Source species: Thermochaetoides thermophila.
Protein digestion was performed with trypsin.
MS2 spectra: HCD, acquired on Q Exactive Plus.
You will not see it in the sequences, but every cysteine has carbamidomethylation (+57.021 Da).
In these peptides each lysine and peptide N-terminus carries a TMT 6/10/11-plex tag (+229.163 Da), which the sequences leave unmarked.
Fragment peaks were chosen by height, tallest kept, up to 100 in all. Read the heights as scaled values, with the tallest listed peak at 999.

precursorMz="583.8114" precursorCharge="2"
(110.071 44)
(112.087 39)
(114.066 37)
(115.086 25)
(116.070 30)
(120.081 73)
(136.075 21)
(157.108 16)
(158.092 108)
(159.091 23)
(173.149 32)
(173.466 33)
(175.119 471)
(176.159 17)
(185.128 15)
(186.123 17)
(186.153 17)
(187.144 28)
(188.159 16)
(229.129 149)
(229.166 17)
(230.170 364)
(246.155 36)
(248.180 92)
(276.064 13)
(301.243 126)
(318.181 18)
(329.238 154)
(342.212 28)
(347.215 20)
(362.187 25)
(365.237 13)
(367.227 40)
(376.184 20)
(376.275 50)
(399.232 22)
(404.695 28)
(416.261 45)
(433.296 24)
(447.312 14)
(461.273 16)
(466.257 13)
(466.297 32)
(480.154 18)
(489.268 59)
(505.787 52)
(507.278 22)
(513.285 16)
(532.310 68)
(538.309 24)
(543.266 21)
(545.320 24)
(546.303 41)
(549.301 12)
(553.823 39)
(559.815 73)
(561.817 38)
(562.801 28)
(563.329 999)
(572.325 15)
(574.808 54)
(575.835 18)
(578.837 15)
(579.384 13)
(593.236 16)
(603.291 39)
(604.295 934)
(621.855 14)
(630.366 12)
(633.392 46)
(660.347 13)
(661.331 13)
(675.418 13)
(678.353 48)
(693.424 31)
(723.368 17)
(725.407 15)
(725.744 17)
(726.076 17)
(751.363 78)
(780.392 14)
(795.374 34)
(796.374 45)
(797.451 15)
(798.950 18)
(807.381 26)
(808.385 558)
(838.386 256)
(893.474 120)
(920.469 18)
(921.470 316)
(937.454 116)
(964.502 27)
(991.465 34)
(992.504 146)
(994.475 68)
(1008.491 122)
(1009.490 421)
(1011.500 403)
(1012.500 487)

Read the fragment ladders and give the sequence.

Neutral precursor mass: 1165.608 Da, from m/z 583.8114 at charge 2+.

y ladder, read from the C-terminal end, beginning with water plus a proton (19.018):
y1 175.119: +156.101 = R
y2 246.155: +71.036 = A
y4 416.261: +170.106 = a gap that fits A + V, or G + L/I (order open)
y5 563.329: +147.068 = F
y6 678.353: +115.024 = D
y7 838.386: +160.033 = C(+57.02)
Step from the final y ion to the whole peptide (MH+): 328.23 = V with the terminal +229.16

The b ions, taken from the N-terminus, build up from a proton (1.007):
b1 329.238: +328.231 = V with the terminal +229.16
b2 489.268: +160.030 = C(+57.02)
b3 604.295: +115.027 = D
b4 751.363: +147.068 = F
b5 808.385: +57.022 = G
b6 921.470: +113.085 = L/I
b7 992.504: +71.034 = A
(MH+ - H2O) less the final b ion: 156.10 = R

The matching peptide is VCDFGLAR; 1165.612 Da is its calculated mass. The ladders do not distinguish L from I.

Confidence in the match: 99%
Fragment assignments:
- imm R-NH3, 112.087
- imm F, 120.081
- y1-H2O, 157.108
- y1-NH3, 158.092
- y1, 175.119
- internal LA, 185.128
- y2-NH3, 229.129
- tag ion, 230.170
- y2, 246.155
- internal CD, 276.064
- a1, 301.243
- internal FGL, 318.181
- b1, 329.238
- y3-NH3, 342.212
- y4-NH3, 399.232
- y4, 416.261
- a2, 461.273
- internal CDFG, 480.154
- b2, 489.268
- y5-NH3, 546.303
- y5, 563.329
- precursor-H2O++, 574.808
- b3, 604.295
- y6-H2O, 660.347
- y6-NH3, 661.331
- y6, 678.353
- a4, 723.368
- b4, 751.363
- a5, 780.392
- b5, 808.385
- y7, 838.386
- a6, 893.474
- b6, 921.470
- b7, 992.504